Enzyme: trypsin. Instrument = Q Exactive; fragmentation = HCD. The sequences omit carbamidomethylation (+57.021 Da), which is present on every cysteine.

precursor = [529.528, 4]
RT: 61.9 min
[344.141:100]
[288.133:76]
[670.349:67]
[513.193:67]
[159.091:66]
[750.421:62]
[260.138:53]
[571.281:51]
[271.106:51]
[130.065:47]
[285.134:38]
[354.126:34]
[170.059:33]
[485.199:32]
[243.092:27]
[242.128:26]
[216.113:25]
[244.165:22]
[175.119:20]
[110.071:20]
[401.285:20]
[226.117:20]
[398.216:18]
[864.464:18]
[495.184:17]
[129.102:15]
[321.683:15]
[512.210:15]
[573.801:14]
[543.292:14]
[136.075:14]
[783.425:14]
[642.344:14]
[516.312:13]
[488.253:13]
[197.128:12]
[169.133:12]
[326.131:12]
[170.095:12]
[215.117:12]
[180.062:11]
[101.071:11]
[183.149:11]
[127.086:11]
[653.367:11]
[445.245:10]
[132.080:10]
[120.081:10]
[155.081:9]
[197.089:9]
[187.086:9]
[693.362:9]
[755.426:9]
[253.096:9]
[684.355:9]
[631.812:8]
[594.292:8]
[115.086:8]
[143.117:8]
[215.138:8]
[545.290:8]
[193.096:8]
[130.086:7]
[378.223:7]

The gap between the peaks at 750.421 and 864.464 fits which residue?
The step is 114.043; asparagine (N) has residue mass 114.043 and matches it.

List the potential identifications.
  VERGEVIADGPQNPHDILR (confidence 99%)

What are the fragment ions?
y1 at 175.119, y3 at 401.285, y4 at 516.312, y5 at 653.367, y6 at 750.421, y7 at 864.464, y9^2+ at 545.290, y10^2+ at 573.801, b5 at 571.281, b6 at 670.349, b7 at 783.425, y8-NH3^2+ at 488.253, imm. Q at 101.071, imm. H at 110.071

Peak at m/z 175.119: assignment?
The peak at m/z 175.119 is y1: the last residue (R), charge 1+.